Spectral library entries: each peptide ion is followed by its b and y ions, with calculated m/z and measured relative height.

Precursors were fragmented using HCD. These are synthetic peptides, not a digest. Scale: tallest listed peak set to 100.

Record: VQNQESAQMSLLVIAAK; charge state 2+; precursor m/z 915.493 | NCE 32
147.113|34 = y1
218.150|40 = y2
228.134|100 = b2
289.187|67 = y3
342.177|35 = b3
402.271|76 = y4
470.236|22 = b4
501.340|39 = y5
599.278|26 = b5
614.424|29 = y6
727.508|17 = y7
814.540|49 = y8
945.580|67 = y9
1073.639|45 = y10
1144.676|55 = y11
1231.708|92 = y12
1360.750|68 = y13
1488.809|15 = y14
1602.852|29 = y15

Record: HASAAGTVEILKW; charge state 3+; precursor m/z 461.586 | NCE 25
205.097|34 = y1
209.103|11 = b2
219.608|1 = b5²⁺
248.119|3 = b6²⁺
280.184|6 = y4²⁺
296.135|3 = b3
298.643|17 = b7²⁺
333.192|69 = y2
344.705|2 = y5²⁺
348.177|10 = b8²⁺
367.172|13 = b4
394.239|13 = y6²⁺
412.698|13 = b9²⁺
438.210|24 = b5
446.276|46 = y3
469.241|4 = b10²⁺
495.231|37 = b6
559.360|51 = y4
589.830|2 = b12²⁺
596.279|83 = b7
688.403|100 = y5
695.347|20 = b8
787.471|13 = y6
824.390|25 = b9
937.474|10 = b10
1050.558|9 = b11

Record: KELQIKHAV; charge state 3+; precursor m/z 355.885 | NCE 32
118.086|57 = y1
189.123|40 = y2
258.145|10 = b2
326.182|100 = y3
371.229|24 = b3
404.756|8 = y7²⁺
439.266|4 = b7²⁺
454.277|46 = y4
469.277|8 = y8²⁺
499.287|6 = b4
567.361|24 = y5
612.372|7 = b5
695.420|12 = y6

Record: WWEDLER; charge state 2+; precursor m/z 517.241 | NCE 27
175.119|9 = y1
304.162|8 = y2
373.166|14 = b2
417.246|15 = y3
424.201|2 = y6²⁺
502.208|2 = b3
532.273|24 = y4
661.315|100 = y5
847.394|55 = y6

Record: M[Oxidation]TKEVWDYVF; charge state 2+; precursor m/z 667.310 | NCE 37
166.086|48 = y1
249.090|12 = b2
265.155|26 = y2
377.185|9 = b3
396.191|5 = b6²⁺
453.705|11 = b7²⁺
506.228|35 = b4
535.237|3 = b8²⁺
605.296|53 = b5
791.376|14 = b6
906.403|100 = b7
1069.466|16 = b8

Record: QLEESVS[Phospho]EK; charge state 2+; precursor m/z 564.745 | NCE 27
147.113|66 = y1
242.150|49 = b2
276.155|18 = y2
371.193|17 = b3
443.154|78 = y3
542.222|14 = y4
629.254|100 = y5
758.297|51 = y6
887.339|59 = y7
1000.423|22 = y8

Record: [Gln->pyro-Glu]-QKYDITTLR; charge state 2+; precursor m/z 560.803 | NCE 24
175.119|17 = y1
240.134|87 = b2
288.203|11 = y2
389.251|31 = y3
403.198|28 = b3
441.240|7 = y7²⁺
490.298|100 = y4
505.287|2 = y8²⁺
518.225|30 = b4
631.309|20 = b5
718.409|22 = y6
732.356|3 = b6
881.473|29 = y7
946.488|1 = b8

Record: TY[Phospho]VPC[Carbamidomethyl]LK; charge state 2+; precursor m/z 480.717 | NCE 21
147.113|17 = y1
260.197|5 = y2
345.085|100 = b2
420.228|5 = y3
444.153|54 = b3
517.280|99 = y4
616.349|83 = y5
701.236|4 = b5
814.320|5 = b6
859.378|21 = y6

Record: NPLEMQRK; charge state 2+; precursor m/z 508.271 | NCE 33
147.113|21 = y1
212.103|13 = b2
303.214|3 = y2
325.187|19 = b3
346.181|2 = y5²⁺
402.723|19 = y6²⁺
431.272|7 = y3
451.250|100 = y7²⁺
454.230|5 = b4
562.313|30 = y4
691.356|54 = y5
713.329|1 = b6
804.440|24 = y6
869.430|4 = b7
901.492|6 = y7

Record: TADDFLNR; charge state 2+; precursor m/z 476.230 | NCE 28
173.092|37 = b2
175.119|4 = y1
288.119|7 = b3
289.162|7 = y2
402.246|13 = y3
403.146|3 = b4
425.706|1 = y7²⁺
549.314|22 = y4
664.341|26 = y5
779.368|100 = y6
850.405|15 = y7

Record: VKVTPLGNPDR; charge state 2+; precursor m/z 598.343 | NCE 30
175.119|13 = y1
228.171|33 = b2
327.239|18 = b3
384.704|10 = y7²⁺
387.199|5 = y3
428.287|13 = b4
435.227|7 = y8²⁺
484.762|1 = y9²⁺
501.242|1 = y4
548.809|19 = y10²⁺
558.263|8 = y5
671.347|5 = y6
768.400|100 = y7
869.448|58 = y8
968.516|70 = y9
1021.568|4 = b10

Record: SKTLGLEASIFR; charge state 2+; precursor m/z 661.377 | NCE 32
175.119|8 = y1
216.134|59 = b2
317.182|23 = b3
322.187|3 = y2
418.237|1 = y7²⁺
430.266|10 = b4
435.271|2 = y3
487.287|3 = b5
522.303|7 = y4
593.341|22 = y5
600.372|4 = b6
617.861|7 = y11²⁺
722.383|32 = y6
729.414|2 = b7
835.467|20 = y7
892.489|100 = y8
1005.573|54 = y9
1106.620|87 = y10